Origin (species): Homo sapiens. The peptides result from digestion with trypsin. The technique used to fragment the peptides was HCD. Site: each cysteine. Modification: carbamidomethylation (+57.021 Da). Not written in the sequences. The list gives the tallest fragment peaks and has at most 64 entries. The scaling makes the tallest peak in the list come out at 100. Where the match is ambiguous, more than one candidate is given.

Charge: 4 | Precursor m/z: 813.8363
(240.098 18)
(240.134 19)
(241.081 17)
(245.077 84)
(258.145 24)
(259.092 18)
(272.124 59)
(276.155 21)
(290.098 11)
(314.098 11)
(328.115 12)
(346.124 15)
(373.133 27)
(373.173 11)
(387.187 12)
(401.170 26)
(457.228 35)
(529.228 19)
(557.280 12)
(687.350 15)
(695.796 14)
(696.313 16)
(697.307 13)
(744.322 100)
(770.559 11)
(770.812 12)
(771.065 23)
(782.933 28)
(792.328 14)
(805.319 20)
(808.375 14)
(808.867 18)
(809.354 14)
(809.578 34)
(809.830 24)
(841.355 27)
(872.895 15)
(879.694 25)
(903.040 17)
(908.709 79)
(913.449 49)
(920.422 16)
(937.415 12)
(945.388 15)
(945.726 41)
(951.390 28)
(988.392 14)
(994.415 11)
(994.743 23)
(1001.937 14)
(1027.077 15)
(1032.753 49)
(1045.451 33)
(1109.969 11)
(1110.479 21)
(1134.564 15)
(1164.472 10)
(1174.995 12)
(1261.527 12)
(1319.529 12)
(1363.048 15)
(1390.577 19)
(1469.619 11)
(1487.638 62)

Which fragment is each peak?
241.081 [EE-H2O internal] | 245.077 [DE internal] | 258.145 [y2-H2O+] | 259.092 [EE internal] | 272.124 [b3+] | 276.155 [y2+] | 290.098 [SDS internal] | 328.115 [SEE-H2O internal] | 346.124 [SEE internal] | 373.133 [DEQ internal] | 373.173 [a4+] | 387.187 [y3-H2O+] | 401.170 [b4+] | 529.228 [b5+] | 695.796 [y11++] | 697.307 [y17+++] | 744.322 [y12++] | 792.328 [y6+] | 808.375 [y13++] | 809.578 [p-NH3++++] | 809.830 [p-NH3++++ isotope] | 841.355 [y21+++] | 872.895 [y14++] | 879.694 [y22+++] | 908.709 [y23+++] | 920.422 [y7+] | 937.415 [y15++] | 951.390 [y24+++] | 994.415 [y25+++] | 994.743 [y25+++ isotope] | 1001.937 [y16++] | 1032.753 [y26+++] | 1045.451 [y17++] | 1109.969 [y18++] | 1110.479 [y18++ isotope] | 1164.472 [y9+] | 1261.527 [y21++] | 1390.577 [y11+] | 1469.619 [y12-H2O+] | 1487.638 [y12+]

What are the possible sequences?
GVDEQSDSSEESEEEKPPEEDKEEEEEK, probability 99%

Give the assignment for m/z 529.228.
Peak m/z 529.228 -> b5+: the first 5 residues (GVDEQ), charge 1+.

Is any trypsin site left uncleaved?
Cleavage was missed after K22, for a total of 1.

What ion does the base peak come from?
At m/z 744.322: y12++, corresponding to the last 12 residues (PPEEDKEEEEEK), charge 2+.